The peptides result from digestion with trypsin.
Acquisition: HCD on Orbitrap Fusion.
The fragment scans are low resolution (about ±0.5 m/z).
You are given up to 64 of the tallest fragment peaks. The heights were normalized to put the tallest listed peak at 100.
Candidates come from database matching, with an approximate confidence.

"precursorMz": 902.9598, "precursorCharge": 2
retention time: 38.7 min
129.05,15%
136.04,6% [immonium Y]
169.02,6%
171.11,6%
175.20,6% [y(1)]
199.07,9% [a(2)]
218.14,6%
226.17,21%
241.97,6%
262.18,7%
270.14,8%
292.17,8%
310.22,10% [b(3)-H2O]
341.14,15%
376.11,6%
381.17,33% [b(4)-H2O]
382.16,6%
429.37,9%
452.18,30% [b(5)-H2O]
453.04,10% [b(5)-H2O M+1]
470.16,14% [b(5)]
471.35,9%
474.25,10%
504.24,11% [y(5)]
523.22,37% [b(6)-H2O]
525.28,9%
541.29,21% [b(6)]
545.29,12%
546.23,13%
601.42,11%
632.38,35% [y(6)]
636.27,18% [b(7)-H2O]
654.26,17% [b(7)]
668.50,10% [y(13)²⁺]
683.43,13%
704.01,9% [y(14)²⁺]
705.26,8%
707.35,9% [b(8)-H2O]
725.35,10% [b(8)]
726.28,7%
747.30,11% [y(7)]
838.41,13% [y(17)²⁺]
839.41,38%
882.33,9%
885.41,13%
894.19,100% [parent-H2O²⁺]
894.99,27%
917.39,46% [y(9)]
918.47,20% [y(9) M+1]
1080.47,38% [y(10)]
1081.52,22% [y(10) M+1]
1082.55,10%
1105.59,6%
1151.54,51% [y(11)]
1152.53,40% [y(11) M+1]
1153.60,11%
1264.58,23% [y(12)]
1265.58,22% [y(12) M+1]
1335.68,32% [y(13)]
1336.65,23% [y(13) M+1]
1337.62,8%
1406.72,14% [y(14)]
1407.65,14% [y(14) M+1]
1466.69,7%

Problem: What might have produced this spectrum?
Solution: EPTAAALAYGLDKGTGNR (0.99)

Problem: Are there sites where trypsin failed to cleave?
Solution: Uncut after K13; total 1.

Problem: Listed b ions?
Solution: b5, b6, b7 and b8.